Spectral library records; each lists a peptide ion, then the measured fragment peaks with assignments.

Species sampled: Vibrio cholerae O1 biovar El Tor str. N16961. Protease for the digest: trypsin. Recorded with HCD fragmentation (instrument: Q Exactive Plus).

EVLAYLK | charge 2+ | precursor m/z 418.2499
115.668;1,
120.080;3,
122.080;3,
123.080;2,
129.101;11 "y1-18",
130.086;5 "y1-17",
136.075;12 "Imm-Y",
141.101;3,
147.112;12 "y1",
149.022;28,
156.101;2,
157.132;2 "int(LA-28)",
167.032;2,
183.111;7,
185.127;3 "int(LA)",
201.122;100 "a2",
229.117;17 "b2",
229.174;2,
235.106;7 "int(AY)",
242.183;2 "y2-18",
249.157;2,
260.195;15 "y2",
296.194;2,
303.168;3,
341.129;3,
346.969;2,
348.189;22 "int(LAY)",
400.317;2,
423.256;14 "y3",
494.294;30 "y4",
607.377;41 "y5"
Confidence: confident

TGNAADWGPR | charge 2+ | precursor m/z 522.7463
110.071;76,
120.080;54,
129.092;15,
129.101;100,
136.075;54,
167.054;26,
171.111;16,
175.118;52 "y1",
186.124;16,
193.910;16,
229.621;18,
233.127;32,
274.890;23,
299.059;29,
300.060;51,
301.058;75,
327.096;16,
329.192;20 "y3",
347.972;18,
418.033;32,
418.990;19,
515.270;52 "y4",
630.297;23 "y5",
645.307;18,
701.330;31 "y6",
845.443;25,
886.410;19 "y8"
Confidence: confident

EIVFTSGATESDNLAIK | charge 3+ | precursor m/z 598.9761
101.071;3 "int(GA-28)",
102.055;25 "a1",
110.071;9,
120.080;63 "Imm-F",
129.065;5 "int(GA)",
129.102;25 "y1-18",
130.086;15 "y1-17",
136.075;16,
145.060;4 "int(SG)",
147.112;28 "y1",
171.076;5,
176.106;4,
185.092;5,
197.128;31,
203.102;15 "int(TE-28)",
212.102;4,
215.138;70 "a2",
219.148;18 "int(VF-28)",
221.128;14 "int(FT-28)",
225.123;10 "b2-18",
228.097;3,
228.134;4 "int(NL)",
231.096;9 "int(TE)",
243.133;33 "b2",
247.143;11 "int(VF)",
249.122;17 "int(FT)",
260.195;19 "y2",
296.196;7,
299.133;8,
311.125;71,
317.110;3 "int(SDN)",
317.144;9 "int(TSGA)",
324.190;17 "b3-18",
331.232;23 "y3",
342.203;10 "b3",
348.193;4 "int(VFT)",
375.161;4,
430.190;3 "int(SDNL)",
444.317;11 "y4",
447.255;7,
486.752;4 "y9-18^2",
501.231;12,
558.357;16 "y5",
559.367;3,
572.301;9 "b5-18",
592.328;3,
644.819;10 "y13-18^2",
673.389;16 "y6",
698.344;10,
716.356;8 "b7-18",
760.417;100 "y7",
763.369;3,
781.380;15,
805.405;3 "b8",
871.444;16 "y8-18",
872.437;4 "y8-17",
889.461;43 "y8",
990.497;20 "y9",
1043.524;4 "y10-18",
1100.550;5 "y11-18",
1118.551;4 "y11",
1187.572;8 "y12-18",
1205.589;8 "y12",
1288.610;3
Confidence: confident

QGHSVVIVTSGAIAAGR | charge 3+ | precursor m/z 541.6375
102.055;21,
110.071;51 "Imm-H",
120.081;25,
129.102;64,
130.086;13,
136.075;53,
173.128;18 "int(VT-28)",
175.119;48 "y1",
201.123;46 "int(VT)",
207.112;22,
303.176;15 "y3",
374.213;76 "y4",
487.297;49 "y5",
543.281;100,
558.335;16 "y6",
608.314;59 "b6",
615.354;90 "y7",
702.384;54 "y8",
721.396;84 "b7",
803.429;62 "y9",
820.458;23 "b8"
Confidence: confident

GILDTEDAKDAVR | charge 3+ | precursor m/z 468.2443
102.055;4 "Imm-E",
110.071;4,
120.081;30,
129.102;26,
130.086;6,
136.075;14,
143.117;100 "a2",
147.112;10,
157.133;4,
171.112;22 "b2",
175.118;16 "y1",
182.081;3,
183.112;5,
189.086;7 "int(DT-28)",
199.071;5 "int(DT-18)",
201.123;16 "int(LD-28)",
203.102;6 "int(TE-28)",
217.081;4 "int(DT)",
217.135;5,
223.107;6,
229.118;13 "int(LD)",
231.096;7 "int(TE)",
233.163;3,
248.159;4,
252.109;7,
328.113;5 "int(DTE-18)",
330.197;5 "y6^2",
345.223;17 "y3",
346.123;6 "int(DTE)",
387.708;6 "y7^2",
443.223;3 "y4-17",
452.228;5 "y8^2",
460.249;20 "y4",
461.150;4 "int(DTED)",
486.293;5,
502.752;23 "y9^2",
504.266;6,
551.259;6 "y10-18^2",
560.265;21 "y10^2",
569.318;3,
571.325;4,
572.314;16,
576.264;3,
578.302;4,
588.345;17 "y5",
599.327;6,
600.326;6,
616.808;18 "y11^2",
654.383;4,
655.380;5,
659.380;24 "y6",
683.365;5,
685.396;6,
691.387;6,
692.377;7,
693.376;11,
726.409;4,
764.418;6,
774.408;33 "y7",
806.463;7,
821.438;23,
903.451;17 "y8",
1004.500;11 "y9",
1119.527;8 "y10"
Confidence: confident